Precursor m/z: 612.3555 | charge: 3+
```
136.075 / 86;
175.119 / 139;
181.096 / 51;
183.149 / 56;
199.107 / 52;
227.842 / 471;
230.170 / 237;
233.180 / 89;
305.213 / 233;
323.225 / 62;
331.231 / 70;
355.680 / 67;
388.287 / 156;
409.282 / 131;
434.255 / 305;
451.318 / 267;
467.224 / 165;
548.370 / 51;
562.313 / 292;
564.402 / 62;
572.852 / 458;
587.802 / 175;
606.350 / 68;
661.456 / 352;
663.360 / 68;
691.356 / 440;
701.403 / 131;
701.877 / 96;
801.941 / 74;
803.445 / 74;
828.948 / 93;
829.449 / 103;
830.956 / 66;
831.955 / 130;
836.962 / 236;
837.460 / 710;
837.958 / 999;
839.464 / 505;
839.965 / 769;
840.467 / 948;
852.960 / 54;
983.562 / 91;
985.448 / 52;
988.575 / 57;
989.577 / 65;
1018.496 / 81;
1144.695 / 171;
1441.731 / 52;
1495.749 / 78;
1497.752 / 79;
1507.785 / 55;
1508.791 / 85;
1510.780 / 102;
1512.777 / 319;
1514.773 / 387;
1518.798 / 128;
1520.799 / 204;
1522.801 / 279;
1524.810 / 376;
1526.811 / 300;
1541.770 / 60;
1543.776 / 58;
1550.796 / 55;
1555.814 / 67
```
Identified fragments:
| m/z | ion |
|---|---|
| 572.852 | y7++ |
| 691.356 | b3 |
| 661.456 | y3 |
| 434.255 | b1 |
| 562.313 | b2 |
| 451.318 | y1 |
| 305.213 | tag ion |
| 587.802 | b7++ |
| 1144.695 | y7 |
| 409.282 | y4++ |
| 701.403 | y9++ |
| 1018.496 | b6 |
| 331.231 | y3++ |
| 663.360 | a3 |
| 606.350 | parent-H2O+++ |
| 564.402 | y2 |
Suggested sequence: (+304.21)-EQEPTERPLK(+304.21) (confidence 99%)
Calculated monoisotopic mass: 1834.0446 Da | Intensity explained: 26% | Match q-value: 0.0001 | Organism: Homo sapiens | Observed mass: 1834.045 Da

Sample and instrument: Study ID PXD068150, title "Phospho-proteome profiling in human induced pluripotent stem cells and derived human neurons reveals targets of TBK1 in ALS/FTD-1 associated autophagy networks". Sampled organism(s): Homo sapiens. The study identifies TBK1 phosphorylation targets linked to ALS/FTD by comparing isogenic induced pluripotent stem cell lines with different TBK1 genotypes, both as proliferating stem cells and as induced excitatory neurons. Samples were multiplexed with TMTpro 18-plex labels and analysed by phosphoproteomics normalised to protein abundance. Digestion protease: trypsin. These are HCD spectra.